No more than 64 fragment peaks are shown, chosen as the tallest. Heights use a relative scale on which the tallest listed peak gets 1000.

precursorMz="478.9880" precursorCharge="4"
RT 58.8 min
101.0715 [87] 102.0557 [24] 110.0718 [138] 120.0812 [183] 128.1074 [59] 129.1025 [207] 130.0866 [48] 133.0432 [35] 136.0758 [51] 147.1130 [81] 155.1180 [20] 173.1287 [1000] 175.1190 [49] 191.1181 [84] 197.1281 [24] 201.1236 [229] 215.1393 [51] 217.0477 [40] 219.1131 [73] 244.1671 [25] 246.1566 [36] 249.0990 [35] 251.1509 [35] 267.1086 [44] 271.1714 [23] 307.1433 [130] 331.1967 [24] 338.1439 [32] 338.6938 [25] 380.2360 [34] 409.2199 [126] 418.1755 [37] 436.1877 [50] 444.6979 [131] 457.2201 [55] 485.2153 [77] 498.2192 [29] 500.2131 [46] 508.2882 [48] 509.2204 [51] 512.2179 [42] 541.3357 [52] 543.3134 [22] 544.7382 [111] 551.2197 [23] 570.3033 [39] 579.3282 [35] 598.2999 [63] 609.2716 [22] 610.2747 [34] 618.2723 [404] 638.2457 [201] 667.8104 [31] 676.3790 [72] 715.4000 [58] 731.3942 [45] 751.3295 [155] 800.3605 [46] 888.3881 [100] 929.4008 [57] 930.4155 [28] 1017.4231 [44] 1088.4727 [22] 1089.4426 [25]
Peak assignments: imm(H) at 110.0718; imm(Y) at 136.0758; y1 at 175.1190; y2 at 246.1566; y6++ at 338.6938; y3 at 409.2199; y4 at 508.2882; b9++ at 512.2179; y5 at 579.3282; b11-H2O++ at 610.2747; b12++ at 667.8104; y6 at 676.3790
Plausible peptides:
* KHNNCMASHLTPAVYAR: 0.90
Calculated mass: 1911.9196 Da
Precursor mass error: +1.7 ppm
Matched intensity: 13%
Bond coverage: 7 of 16
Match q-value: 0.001
Source protein: Creatine kinase U-type, mitochondrial (CKMT1A, P12532)
Protein's organism: Homo sapiens
Neutral mass: 1911.923 Da
Order not fixed by the main ion series: K1-H9, L10-T11

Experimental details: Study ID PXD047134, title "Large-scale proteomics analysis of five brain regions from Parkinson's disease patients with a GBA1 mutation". Material from Homo sapiens was analysed. Non-targeted proteomics of post-mortem brain tissue from Parkinson's disease patients with a GBA1 mutation, idiopathic Parkinson's disease patients and matched controls. The study asks how protein levels and pathways differ between these groups across five brain regions. Sample conditions: material: brain tissue; clinical group: idiopathic Parkinson's disease. Protease: trypsin. Precursors were fragmented using HCD; instrument: Q Exactive HF.